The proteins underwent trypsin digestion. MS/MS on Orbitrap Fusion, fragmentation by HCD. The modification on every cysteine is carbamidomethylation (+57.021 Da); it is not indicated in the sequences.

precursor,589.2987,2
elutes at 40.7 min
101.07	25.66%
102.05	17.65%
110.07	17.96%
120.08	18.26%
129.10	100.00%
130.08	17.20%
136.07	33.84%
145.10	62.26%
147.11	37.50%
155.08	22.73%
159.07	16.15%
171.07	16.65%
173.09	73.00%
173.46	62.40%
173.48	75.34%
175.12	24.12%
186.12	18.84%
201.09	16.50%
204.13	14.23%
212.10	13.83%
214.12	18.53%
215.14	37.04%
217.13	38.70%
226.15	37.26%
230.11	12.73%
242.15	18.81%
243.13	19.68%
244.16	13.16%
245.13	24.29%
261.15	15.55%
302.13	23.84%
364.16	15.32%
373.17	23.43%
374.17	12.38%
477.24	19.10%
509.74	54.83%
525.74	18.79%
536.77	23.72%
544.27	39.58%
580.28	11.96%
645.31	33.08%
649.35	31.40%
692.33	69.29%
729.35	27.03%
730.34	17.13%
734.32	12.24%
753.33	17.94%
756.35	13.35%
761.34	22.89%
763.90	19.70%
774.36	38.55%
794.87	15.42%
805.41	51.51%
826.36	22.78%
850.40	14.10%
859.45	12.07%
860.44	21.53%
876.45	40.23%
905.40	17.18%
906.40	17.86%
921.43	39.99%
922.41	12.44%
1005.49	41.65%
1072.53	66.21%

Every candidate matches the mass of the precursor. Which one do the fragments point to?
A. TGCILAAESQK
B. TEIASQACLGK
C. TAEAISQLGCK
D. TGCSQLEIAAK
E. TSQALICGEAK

Pick C, TAEAISQLGCK. Series b and y, matched ions: 2 for A, 3 for B, 10 for C, 2 for D and 1 for E.

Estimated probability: 0.99
Interpreted peaks: imm. Q 101.07; imm. E 102.05; y1-18 129.10; y1-17 130.08; a2 145.10; y1 147.11; b2-18 155.08; b2 173.09; b3 302.13; y3 364.16; b4 373.17; y4 477.24; y6 692.33; y7 805.41; y8 876.45; y9 1005.49